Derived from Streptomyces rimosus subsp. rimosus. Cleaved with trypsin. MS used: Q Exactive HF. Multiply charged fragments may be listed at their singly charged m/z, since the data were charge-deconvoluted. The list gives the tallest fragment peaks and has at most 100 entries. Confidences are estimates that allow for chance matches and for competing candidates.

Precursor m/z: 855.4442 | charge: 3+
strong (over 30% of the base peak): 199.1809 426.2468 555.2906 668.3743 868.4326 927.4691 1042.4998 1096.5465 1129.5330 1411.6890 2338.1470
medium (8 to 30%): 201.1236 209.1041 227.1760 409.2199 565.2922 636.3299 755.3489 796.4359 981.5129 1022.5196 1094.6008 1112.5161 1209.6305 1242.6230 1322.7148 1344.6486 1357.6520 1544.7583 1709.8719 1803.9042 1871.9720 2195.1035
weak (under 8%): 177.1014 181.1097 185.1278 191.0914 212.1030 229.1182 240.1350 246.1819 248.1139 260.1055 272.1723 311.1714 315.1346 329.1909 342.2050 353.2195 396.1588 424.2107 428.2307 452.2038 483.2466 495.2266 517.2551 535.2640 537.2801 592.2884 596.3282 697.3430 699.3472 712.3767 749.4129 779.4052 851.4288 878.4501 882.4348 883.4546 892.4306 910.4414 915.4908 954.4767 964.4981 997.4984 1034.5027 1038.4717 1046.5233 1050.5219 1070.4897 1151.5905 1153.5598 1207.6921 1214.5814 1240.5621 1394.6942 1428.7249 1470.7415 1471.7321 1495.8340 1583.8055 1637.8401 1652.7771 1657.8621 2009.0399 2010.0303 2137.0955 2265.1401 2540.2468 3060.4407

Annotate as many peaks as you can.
[(272.1723, "y(2)+ +PR"), (329.1909, "y(3)+ +G"), (426.2468, "y(4)+ +P"), (555.2906, "y(5)+ +E"), (668.3743, "y(6)+ +L"), (796.4359, "y(7)+ +Q"), (927.4691, "y(8)+ +M"), (1042.4998, "y(9)+ +D"), (1129.5330, "y(10)+ +S"), (1242.6230, "y(11)+ +L"), (1357.6520, "y(12)+ +D"), (1470.7415, "y(13)+ +L"), (1583.8055, "y(14)+ +L"), (1803.9042, "y(16)+ +GY"), (2338.1470, "y(22)+"), (227.1760, "b(2)+ +IL"), (981.5129, "b(10)+"), (1094.6008, "b(11)+ +L"), (1207.6921, "b(12)+ +L"), (1322.7148, "b(13)+ +D"), (1637.8401, "b(16)+ +LSD"), (2010.0303, "b(19)+ +MQL"), (409.2199, "y(4)-NH3+"), (537.2801, "y(5)-H2O+"), (779.4052, "y(7)-NH3+"), (910.4414, "y(8)-NH3+"), (1112.5161, "y(10)-NH3+"), (199.1809, "a(2)+"), (201.1236, "internal-LS"), (229.1182, "internal-LD"), (240.1350, "internal-PAA"), (260.1055, "internal-MQ"), (311.1714, "internal-PAAA"), (342.2050, "internal-LLD"), (353.2195, "internal-LPAA"), (535.2640, "internal-PAAASH"), (1471.7321, "y(13)+ isotope")]

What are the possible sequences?
ILPAAASHGYLLDLSDMQLEPGPR
Reliability: 99%

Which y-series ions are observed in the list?
y2, y3, y4, y5, y6, y7, y8, y9, y10, y11, y12, y13, y14, y16 and y22.

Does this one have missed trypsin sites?
Zero missed sites.

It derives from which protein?
Uncharacterized protein (SRIMR7_21585, A0ABY3Z4Q3), residues 279 to 302.

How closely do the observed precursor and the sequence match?
Computed m/z 855.4441, giving +0.1 ppm error.